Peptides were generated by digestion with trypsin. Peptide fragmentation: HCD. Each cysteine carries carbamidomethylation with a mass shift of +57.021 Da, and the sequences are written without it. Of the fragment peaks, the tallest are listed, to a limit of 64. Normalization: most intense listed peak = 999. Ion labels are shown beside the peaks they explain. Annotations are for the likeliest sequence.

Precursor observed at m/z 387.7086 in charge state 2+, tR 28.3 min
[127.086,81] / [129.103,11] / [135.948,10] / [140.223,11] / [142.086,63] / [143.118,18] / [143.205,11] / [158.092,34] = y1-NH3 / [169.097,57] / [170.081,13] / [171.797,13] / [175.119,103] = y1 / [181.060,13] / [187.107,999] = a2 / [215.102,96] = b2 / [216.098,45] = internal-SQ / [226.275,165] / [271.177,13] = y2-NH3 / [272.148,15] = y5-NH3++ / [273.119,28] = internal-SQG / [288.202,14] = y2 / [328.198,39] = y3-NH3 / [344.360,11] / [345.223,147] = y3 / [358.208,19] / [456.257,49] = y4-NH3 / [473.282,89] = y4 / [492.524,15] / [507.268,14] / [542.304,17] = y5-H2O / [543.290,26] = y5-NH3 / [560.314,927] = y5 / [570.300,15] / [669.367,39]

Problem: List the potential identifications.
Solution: DVSQGIR (99%)

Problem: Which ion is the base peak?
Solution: m/z 187.107 represents a2, namely the first 2 residues (DV), charge 1+, minus CO.

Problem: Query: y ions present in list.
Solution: y1, y2, y3, y4 and y5.